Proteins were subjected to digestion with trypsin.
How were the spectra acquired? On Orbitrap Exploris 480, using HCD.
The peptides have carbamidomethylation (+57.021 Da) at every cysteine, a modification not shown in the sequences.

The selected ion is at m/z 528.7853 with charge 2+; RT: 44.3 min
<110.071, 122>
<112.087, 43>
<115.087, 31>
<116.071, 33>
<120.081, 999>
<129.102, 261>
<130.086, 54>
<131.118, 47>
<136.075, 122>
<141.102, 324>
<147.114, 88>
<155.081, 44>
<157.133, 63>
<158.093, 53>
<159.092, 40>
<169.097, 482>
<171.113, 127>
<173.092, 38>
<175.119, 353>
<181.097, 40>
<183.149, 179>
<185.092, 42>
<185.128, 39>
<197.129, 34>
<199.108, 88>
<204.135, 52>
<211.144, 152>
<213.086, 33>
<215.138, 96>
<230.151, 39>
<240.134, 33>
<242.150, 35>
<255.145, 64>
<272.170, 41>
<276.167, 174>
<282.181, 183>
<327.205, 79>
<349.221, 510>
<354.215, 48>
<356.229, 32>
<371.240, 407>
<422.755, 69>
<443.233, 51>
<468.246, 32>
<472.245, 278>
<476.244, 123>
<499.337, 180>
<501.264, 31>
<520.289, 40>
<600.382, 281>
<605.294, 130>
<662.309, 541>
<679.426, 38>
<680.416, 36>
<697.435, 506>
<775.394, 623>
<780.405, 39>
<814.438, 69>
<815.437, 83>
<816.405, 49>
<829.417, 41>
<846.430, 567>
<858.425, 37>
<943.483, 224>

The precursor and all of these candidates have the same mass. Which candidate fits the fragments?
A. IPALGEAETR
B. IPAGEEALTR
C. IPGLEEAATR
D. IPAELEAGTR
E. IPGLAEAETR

A, which is IPALGEAETR.

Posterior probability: 99%
Interpreted peaks: 112.087 is imm. R-NH3 | 158.093 is y1-NH3 | 175.119 is y1 | 183.149 is a2 | 211.144 is b2 | 242.150 is ALG internal | 276.167 is y2 | 282.181 is b3 | 468.246 is PALGE internal | 472.245 is y9++ | 476.244 is y4 | 605.294 is y5 | 662.309 is y6 | 775.394 is y7 | 846.430 is y8 | 943.483 is y9